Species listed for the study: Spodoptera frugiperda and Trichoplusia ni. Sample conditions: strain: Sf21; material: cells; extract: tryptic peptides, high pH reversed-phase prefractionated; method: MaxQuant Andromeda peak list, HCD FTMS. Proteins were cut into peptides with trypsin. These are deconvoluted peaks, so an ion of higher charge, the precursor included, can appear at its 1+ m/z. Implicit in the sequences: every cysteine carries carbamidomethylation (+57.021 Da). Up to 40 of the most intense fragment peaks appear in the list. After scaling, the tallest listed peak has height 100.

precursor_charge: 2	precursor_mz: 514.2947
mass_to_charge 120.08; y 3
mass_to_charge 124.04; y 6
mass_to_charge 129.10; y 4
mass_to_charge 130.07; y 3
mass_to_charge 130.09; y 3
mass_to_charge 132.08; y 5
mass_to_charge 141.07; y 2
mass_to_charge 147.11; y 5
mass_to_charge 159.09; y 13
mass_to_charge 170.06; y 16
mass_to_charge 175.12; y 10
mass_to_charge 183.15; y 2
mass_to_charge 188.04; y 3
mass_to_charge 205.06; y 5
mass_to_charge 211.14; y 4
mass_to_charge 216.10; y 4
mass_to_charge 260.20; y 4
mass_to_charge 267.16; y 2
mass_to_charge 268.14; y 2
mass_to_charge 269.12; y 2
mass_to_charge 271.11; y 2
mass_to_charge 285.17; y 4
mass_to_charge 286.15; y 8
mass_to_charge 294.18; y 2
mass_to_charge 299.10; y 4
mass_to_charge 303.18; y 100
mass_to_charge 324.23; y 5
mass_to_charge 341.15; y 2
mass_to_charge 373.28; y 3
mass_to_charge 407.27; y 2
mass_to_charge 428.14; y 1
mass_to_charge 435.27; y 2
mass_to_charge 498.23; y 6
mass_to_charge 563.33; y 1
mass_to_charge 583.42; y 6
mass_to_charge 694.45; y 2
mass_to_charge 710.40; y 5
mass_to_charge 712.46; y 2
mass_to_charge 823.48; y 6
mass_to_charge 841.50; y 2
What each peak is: y1+ 147.11; y2+ 260.20; y3+ 373.28; y5+ 583.42; y6+ 712.46; y7+ 841.50; y1-H2O+ 129.10; y1-NH3+ 130.09; y6-H2O+ 694.45; y7-H2O+ 823.48; imm(W) 159.09
Sequence: WEEPLLLK (0.99)
Modifications: none
Molecular formula: C50H78N10O13
Monoisotopic mass: 1026.5750 Da
Share of listed intensity explained: 19%
Backbone bonds with an ion: 6 of 7
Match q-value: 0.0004